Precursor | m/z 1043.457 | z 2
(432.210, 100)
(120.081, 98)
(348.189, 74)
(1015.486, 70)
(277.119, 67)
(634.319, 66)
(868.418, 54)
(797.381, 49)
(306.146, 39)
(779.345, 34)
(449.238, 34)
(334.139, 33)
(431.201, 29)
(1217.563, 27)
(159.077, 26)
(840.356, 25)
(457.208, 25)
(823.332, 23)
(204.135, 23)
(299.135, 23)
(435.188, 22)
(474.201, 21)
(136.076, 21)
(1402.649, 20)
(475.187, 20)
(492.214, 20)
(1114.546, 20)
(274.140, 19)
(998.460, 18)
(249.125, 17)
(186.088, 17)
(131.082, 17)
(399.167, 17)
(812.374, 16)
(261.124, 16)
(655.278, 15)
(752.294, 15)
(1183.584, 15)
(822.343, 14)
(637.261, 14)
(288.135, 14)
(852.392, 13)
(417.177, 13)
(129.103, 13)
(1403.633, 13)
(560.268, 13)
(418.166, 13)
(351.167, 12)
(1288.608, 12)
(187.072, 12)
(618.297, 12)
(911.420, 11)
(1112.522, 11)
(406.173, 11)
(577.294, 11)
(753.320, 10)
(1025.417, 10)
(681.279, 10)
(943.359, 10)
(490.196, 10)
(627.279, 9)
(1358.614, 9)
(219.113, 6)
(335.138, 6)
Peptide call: SC[Carbamidomethyl]MSGYNGTIFAYGQTGSGK (prob. 90%)
PTMs: carbamidomethylation on C2; Intensity explained: 49%; Backbone bonds with an ion: 8 of 19; From protein: Kinesin-like protein KIF15 (KIF15, Q9NS87); Protein's organism: Homo sapiens; Neutral mass: 2084.899 Da; Residues the ladder does not order: S1-I10, G17-S18, G19-K20
Interpreted peaks: 432.210 y5-17, 120.081 imm F, 348.189 y4, 1015.486 y10, 634.319 y7, 868.418 y9, 797.381 y8, 449.238 y5, 159.077 internal GT, 204.135 y2, 136.076 imm Y, 274.140 y3-17, 998.460 y10-17, 186.088 internal GQ, 131.082 internal GT-28, 129.103 y1-18, 560.268 y6-17, 911.420 y18-17^2+, 577.294 y6, 219.113 internal FA, 335.138 internal GYN

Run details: Source species: Homo sapiens. Ions fragmented via HCD.